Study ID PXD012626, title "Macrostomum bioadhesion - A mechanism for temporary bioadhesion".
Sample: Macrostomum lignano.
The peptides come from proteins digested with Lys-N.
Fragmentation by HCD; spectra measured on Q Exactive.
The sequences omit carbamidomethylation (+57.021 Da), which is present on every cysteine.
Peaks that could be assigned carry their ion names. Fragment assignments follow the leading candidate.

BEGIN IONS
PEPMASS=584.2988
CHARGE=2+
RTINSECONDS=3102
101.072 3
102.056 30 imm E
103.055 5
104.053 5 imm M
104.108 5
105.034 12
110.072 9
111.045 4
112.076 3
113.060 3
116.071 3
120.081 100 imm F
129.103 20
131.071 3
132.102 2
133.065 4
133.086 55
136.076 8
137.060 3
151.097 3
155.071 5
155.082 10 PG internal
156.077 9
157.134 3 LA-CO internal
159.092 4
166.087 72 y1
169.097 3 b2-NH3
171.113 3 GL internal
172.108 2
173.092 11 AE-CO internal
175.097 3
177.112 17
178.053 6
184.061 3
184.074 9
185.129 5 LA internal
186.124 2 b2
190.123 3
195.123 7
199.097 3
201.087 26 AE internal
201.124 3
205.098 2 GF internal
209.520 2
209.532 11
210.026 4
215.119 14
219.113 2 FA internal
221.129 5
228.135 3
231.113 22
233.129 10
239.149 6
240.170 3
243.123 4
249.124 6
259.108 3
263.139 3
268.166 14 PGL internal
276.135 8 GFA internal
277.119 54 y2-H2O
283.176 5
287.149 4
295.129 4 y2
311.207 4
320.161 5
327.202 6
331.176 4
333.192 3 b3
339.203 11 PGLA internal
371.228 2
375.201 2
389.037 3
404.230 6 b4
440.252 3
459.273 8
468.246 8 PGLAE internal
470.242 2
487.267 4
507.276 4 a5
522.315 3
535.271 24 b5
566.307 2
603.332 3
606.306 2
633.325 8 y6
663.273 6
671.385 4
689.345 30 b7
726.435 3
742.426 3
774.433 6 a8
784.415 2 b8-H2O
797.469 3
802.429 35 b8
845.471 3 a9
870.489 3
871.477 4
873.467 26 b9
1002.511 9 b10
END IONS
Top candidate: KGFAMPGLAEF
Match probability: 99%
Modified residues: none
Intensity explained: 57%
Cleavages seen: 8 of 10
Precursor neutral mass: 1166.583 Da